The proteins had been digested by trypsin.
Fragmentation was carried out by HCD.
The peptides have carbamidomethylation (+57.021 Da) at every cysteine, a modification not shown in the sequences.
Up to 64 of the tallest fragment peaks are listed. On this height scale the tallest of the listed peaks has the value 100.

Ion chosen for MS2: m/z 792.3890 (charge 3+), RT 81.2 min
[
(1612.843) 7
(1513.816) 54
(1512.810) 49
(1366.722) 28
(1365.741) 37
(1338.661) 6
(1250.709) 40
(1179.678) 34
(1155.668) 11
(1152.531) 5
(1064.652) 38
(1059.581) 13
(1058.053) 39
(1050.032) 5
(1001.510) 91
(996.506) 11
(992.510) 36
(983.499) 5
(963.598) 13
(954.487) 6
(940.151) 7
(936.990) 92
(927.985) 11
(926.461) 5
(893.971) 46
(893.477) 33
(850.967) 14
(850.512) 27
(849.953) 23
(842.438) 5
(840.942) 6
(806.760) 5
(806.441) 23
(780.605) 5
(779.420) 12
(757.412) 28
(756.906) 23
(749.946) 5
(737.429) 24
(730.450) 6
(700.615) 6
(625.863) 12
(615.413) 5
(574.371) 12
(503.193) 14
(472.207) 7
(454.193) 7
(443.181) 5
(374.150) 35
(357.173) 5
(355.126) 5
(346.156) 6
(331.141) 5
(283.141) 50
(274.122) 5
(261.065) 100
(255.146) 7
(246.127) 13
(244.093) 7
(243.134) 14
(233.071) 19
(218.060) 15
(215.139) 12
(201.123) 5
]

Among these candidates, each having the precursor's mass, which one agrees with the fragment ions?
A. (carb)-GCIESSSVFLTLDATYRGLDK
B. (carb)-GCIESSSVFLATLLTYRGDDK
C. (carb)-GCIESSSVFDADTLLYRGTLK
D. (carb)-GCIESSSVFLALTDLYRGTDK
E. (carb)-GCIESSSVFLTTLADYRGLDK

C. Matched b and y ions: 12 for A, 12 for B, 20 for C, 12 for D and 12 for E.

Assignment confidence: very high
Peaks accounted for: 201.123 -> y4-NH3++; 215.139 -> TL internal; 233.071 -> a2; 243.134 -> IE internal; 246.127 -> CI-CO internal; 261.065 -> b2; 274.122 -> CI internal; 346.156 -> a3; 374.150 -> b3; 503.193 -> b4; 574.371 -> y5; 625.863 -> y11++; 737.429 -> y6; 756.906 -> y13++; 757.412 -> y13++ isotope; 806.441 -> y14++; 840.942 -> y15-H2O++; 849.953 -> y15++; 850.512 -> y7; 893.477 -> y16++; 893.971 -> y16++ isotope; 927.985 -> y17-H2O++; 936.990 -> y17++; 963.598 -> y8; 992.510 -> y18-H2O++; 1001.510 -> y18++; 1058.053 -> y19++; 1064.652 -> y9; 1179.678 -> y10; 1250.709 -> y11; 1365.741 -> y12; 1512.810 -> y13; 1513.816 -> y13 isotope